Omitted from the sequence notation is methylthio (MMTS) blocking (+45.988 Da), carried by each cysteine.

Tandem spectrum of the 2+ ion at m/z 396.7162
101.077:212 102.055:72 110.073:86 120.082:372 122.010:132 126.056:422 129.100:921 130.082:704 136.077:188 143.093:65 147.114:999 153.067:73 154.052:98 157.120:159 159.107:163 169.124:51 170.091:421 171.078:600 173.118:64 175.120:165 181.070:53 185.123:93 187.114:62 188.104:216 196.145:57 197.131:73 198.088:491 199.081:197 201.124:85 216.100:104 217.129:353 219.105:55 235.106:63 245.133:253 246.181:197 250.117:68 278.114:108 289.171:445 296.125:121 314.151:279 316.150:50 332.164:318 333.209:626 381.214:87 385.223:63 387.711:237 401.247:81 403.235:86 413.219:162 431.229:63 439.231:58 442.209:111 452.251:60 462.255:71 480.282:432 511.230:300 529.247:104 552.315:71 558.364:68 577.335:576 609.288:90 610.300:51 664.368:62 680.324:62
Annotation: immonium F at 120.082 | y1+ at 147.114 | a2+ at 188.104 | b2-H2O+ at 198.088 | b2+ at 216.100 | y2+ at 246.181 | y5++ at 289.171 | b3-NH3+ at 296.125 | SPF-H2O internal at 314.151 | SPF internal at 332.164 | prec-H2O++ at 387.711 | PFSV internal at 431.229 | b4-H2O+ at 442.209 | y4+ at 480.282 | y5+ at 577.335 | y6+ at 664.368
Likeliest peptide: QSPFSVK
Assignment confidence: secure
Mods: none
Theoretical neutral mass: 791.4178 Da
Share of listed intensity explained: 38%
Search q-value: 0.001
Species: Solanum tuberosum

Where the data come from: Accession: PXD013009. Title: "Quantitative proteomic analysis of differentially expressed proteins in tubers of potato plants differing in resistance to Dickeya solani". The sample material stems from Solanum tuberosum. Sample details: material: tuber tissue. Digest: trypsin. The data come from Q Exactive.